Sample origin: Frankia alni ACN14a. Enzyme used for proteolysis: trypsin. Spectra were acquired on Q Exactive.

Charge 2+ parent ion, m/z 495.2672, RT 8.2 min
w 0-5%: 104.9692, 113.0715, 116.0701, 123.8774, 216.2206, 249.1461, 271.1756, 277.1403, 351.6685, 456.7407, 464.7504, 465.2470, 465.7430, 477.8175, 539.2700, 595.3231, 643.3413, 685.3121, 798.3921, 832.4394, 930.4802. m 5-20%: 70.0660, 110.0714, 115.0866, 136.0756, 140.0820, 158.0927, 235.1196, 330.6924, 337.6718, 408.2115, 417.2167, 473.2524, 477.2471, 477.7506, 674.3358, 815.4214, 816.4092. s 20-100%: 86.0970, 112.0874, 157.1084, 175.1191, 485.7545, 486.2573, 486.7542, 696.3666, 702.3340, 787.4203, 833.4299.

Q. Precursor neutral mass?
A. Mass (neutral) 988.520 Da, computed as (m/z − 1.00728) × 2.

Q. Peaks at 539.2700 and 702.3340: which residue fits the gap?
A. The difference is 163.0640, which corresponds to tyrosine (Y), residue mass 163.0633.

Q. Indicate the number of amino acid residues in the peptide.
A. 8 residues.

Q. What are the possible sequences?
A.
1. RHTGSYLR (confidence 0.99)

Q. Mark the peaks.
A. 486.7542 = precursor-NH3++, 175.1191 = y1, 486.2573 = precursor-H2O++, 157.1084 = y1-H2O, 833.4299 = y7, 86.0970 = immonium L/I, 112.0874 = immonium R-NH3, 696.3666 = y6, 702.3340 = b6, 787.4203 = a7, 815.4214 = b7, 417.2167 = y7++, 158.0927 = y1-NH3, 408.2115 = b7++, 110.0714 = immonium H, 136.0756 = immonium Y, 816.4092 = y7-NH3, 674.3358 = a6, 277.1403 = b2-NH3, 271.1756 = y2-NH3, 539.2700 = b5, 685.3121 = b6-NH3, 595.3231 = y5, 351.6685 = b6++, 798.3921 = b7-NH3